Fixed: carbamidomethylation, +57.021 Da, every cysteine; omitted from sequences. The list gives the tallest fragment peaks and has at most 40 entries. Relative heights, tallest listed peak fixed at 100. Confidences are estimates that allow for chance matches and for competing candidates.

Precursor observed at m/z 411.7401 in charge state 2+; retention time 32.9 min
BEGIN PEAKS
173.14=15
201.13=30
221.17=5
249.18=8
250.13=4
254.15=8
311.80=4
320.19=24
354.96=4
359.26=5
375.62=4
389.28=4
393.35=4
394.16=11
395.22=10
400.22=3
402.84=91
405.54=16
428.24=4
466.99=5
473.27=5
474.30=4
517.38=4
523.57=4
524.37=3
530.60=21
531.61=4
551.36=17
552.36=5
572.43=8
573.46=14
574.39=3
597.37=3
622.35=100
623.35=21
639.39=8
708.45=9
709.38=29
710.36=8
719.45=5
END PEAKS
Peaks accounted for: 622.35 y6, 402.84 precursor-H2O²⁺, 201.13 b2, 709.38 y7, 623.35 y6 isotope, 551.36 y5, 173.14 a2, 395.22 y3, 710.36 y7 isotope, 254.15 b3-H2O, 552.36 y5 isotope, 311.80 y6²⁺, 428.24 b5, 400.22 a5
Top hit: LSAGVFTK
Probability correct: 0.95
Mods: none
Explained intensity: 64%
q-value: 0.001

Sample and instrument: Taxonomy: Homo sapiens. Sample details: method: Orbitrap Fusion Lumos, trypsin digest, CID. Protease for the digest: trypsin. How were the ions fragmented? By CID. MS2 resolution: low (0.5 m/z tolerance).